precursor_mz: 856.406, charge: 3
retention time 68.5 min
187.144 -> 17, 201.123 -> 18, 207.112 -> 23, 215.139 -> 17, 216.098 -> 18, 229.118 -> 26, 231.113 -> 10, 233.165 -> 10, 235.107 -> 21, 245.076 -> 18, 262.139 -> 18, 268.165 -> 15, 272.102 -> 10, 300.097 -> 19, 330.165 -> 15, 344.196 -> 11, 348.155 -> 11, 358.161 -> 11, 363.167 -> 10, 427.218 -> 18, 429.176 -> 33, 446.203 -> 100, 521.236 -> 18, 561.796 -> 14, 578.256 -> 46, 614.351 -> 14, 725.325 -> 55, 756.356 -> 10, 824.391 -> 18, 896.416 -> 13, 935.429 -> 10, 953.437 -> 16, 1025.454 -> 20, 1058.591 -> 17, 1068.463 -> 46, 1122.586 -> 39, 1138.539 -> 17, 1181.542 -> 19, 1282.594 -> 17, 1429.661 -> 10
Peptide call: YASQFAEVELFTIDEVFGGW[Oxidation]DK (75%)
Peak assignments:
m/z 262.14: y2+
m/z 521.24: y4+
m/z 578.26: y5+
m/z 725.33: y6+
m/z 363.17: y6++
m/z 824.39: y7+
m/z 953.44: y8+
m/z 1068.46: y9+
m/z 1181.54: y10+
m/z 1282.59: y11+
m/z 1429.66: y12+
m/z 235.11: b2+
m/z 896.42: b8+
m/z 1025.45: b9+
m/z 1138.54: b10+
m/z 446.20: y3-H2O+
m/z 935.43: y8-H2O+
m/z 207.11: a2+
m/z 187.14: internal TI-CO
m/z 201.12: internal EV-CO
m/z 215.14: internal TI
m/z 216.10: internal SQ
m/z 229.12: internal EV
m/z 245.08: internal DE
m/z 330.17: internal TID
m/z 348.16: internal FAE
m/z 358.16: internal EVE

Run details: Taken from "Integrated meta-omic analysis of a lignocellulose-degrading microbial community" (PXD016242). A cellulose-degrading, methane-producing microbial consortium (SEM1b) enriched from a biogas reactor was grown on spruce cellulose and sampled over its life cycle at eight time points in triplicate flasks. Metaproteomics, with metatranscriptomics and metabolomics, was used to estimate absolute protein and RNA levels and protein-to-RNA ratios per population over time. Conditions of this sample: organism: SEM1b microbial consortium (Ruminiclostridium thermocellum, Coprothermobacter proteolyticus, Methanothermobacter thermautotrophicus and others); material: cells from culture; medium: spruce cellulose medium; time: 13 h. Protease for the digest: trypsin. Mass spectrometer Q Exactive, fragmentation HCD.